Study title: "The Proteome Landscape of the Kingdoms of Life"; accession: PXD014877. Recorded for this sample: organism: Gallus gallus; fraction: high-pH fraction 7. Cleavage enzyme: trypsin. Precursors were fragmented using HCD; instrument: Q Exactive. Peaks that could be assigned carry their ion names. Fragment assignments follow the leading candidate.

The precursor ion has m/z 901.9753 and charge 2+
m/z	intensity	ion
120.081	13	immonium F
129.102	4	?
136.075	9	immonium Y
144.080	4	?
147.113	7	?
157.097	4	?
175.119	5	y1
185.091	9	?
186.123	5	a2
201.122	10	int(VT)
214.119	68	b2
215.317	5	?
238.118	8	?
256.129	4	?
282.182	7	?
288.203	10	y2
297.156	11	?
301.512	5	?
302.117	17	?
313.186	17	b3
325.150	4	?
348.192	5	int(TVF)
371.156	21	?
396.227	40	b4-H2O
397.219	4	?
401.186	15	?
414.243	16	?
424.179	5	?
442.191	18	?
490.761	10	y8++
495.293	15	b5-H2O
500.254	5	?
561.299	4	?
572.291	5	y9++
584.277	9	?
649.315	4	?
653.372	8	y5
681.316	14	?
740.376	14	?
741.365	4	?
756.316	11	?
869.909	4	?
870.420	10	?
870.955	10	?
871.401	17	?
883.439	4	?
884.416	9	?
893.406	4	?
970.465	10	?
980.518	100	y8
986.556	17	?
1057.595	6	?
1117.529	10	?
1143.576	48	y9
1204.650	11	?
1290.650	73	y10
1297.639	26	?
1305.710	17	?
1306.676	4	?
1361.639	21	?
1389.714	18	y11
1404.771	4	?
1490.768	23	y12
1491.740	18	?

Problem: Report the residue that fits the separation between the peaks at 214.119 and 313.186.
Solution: The separation is 99.067, consistent with valine (V) at residue mass 99.068.

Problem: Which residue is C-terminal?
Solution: Arginine, R.

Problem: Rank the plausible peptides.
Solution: VNVTVFYPTEHVELR (confidence 99%)